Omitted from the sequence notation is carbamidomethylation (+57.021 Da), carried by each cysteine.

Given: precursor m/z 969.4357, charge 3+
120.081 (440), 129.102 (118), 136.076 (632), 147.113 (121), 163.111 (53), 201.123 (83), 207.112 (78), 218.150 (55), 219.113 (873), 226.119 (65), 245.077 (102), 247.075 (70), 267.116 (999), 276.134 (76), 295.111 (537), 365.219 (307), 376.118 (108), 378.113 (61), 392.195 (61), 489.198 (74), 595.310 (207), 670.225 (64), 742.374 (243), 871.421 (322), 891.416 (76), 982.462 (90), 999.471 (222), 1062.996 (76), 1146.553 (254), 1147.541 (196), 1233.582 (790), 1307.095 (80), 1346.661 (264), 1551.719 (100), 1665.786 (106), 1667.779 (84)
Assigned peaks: 147.113 y1 +K; 218.150 y2 +A; 365.219 y3 +F; 595.310 y5 +TE; 742.374 y6 +F; 871.421 y7 +E; 999.471 y8 +Q; 1146.553 y9 +F; 1233.582 y10 +S; 1346.661 y11 +I; 1665.786 y14 +DGF; 295.111 b2 +YM; 670.225 b5 +MDE; 129.102 y1-H2O; 201.123 y2-NH3; 982.462 y8-NH3; 267.116 a2; 219.113 int FA; 245.077 int DE; 247.075 int MD; 276.134 int FQ; 376.118 int MDE; 378.113 int MMD; 489.198 int MDEI; 120.081 imm(F); 136.076 imm(Y)
Candidates:
- YMMDEIDTNKDGFISFQEFTEFAK - 99%
Elemental formula: C131H188N28O43S2; Monoisotopic mass: 2905.2826 Da; Precursor error: +0.9 ppm; Matched intensity: 89%; Bond coverage: 13 of 23; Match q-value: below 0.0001; Source protein: EF-hand domain-containing protein (LOC101252843, A0A3Q7F0Y7); Protein positions: 50-73; Species: Solanum lycopersicum; Measured neutral mass: 2905.285 Da

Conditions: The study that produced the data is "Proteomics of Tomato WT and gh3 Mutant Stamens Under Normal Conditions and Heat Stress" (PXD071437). Sampled organism(s): Solanum lycopersicum. Sample details: strain: Micro-Tom; material: stamens from 10 mm floral buds. enzyme=trypsin. MS used: Q Exactive.